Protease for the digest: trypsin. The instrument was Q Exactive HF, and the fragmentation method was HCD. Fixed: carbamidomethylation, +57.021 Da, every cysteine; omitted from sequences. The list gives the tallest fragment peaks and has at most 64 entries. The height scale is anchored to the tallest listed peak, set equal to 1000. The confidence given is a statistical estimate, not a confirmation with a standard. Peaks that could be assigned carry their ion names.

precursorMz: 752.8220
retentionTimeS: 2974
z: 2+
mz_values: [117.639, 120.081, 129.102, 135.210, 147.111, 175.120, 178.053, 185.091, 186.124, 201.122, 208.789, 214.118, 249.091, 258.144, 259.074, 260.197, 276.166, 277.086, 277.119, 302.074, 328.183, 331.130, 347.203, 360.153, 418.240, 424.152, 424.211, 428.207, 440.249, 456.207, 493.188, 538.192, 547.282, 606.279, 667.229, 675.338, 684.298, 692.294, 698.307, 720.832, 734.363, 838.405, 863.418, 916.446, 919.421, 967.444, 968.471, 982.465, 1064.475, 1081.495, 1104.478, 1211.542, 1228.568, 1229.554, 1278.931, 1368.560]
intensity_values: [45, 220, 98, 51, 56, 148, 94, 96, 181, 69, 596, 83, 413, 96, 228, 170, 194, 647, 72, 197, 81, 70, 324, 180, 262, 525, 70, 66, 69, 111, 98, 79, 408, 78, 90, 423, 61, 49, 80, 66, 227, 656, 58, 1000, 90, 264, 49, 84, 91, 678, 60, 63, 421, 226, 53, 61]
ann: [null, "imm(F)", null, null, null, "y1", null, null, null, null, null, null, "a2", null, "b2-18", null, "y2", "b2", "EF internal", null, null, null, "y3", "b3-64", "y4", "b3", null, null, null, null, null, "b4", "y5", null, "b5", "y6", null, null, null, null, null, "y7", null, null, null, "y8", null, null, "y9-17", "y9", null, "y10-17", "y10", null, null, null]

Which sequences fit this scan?
M[+15.9949]EFNEYQEAATR
Certainty: 0.99
Other candidates: none in contention